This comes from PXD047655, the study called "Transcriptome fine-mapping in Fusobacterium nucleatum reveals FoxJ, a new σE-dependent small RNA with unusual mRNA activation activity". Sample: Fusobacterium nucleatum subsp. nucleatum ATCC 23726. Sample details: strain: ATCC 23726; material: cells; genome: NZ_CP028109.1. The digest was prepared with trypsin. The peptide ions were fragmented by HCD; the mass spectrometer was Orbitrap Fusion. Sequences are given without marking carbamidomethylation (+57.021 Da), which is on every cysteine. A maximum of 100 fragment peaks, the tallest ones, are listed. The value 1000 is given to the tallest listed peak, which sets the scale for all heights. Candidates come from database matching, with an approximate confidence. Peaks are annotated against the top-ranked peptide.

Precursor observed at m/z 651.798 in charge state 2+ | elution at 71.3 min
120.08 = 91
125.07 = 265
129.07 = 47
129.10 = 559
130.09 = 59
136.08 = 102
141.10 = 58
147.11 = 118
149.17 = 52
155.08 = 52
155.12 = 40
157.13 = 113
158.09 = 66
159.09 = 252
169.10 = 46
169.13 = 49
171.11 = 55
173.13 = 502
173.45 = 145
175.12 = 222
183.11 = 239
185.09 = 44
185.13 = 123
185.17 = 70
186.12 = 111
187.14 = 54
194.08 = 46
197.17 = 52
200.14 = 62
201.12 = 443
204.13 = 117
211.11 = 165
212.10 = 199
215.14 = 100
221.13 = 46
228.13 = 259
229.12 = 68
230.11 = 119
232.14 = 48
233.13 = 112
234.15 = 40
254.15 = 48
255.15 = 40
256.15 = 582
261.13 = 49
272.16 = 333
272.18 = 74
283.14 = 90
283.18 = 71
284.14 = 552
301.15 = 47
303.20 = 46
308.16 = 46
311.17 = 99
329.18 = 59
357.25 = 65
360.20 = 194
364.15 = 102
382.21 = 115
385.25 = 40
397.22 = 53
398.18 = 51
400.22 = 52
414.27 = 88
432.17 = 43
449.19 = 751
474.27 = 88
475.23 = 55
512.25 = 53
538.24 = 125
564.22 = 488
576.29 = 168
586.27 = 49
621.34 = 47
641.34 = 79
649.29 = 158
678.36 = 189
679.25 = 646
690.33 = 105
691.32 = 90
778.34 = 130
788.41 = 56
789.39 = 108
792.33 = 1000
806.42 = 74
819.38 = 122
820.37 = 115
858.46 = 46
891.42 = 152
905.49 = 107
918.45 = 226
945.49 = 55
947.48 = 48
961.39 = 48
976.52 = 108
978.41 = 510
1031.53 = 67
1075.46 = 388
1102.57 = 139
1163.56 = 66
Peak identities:
ion	m/z
y1 +R	175.12
y2 +G	232.14
y4 +GC	449.19
y5 +D	564.22
y6 +D	679.25
y7 +L	792.33
y8 +W	978.41
y9 +P	1075.46
y9 2+	538.24
b2 +LN	228.13
y1-NH3	158.09
y4-NH3	432.17
y8-NH3	961.39
b2-NH3	211.11
b3-NH3	308.16
a2	200.14
internal-PWL	397.22
internal-NPW	398.18
internal-PWLD	512.25
immonium W	159.09
Top hit: LNPWLDDGCGR [very high]
Modifications: only the fixed ones; Share of listed intensity explained: 35%; Bonds covered: 8 of 10; Taxon: Fusobacterium nucleatum; Stretches of unproven order: L1-N2, G8-C9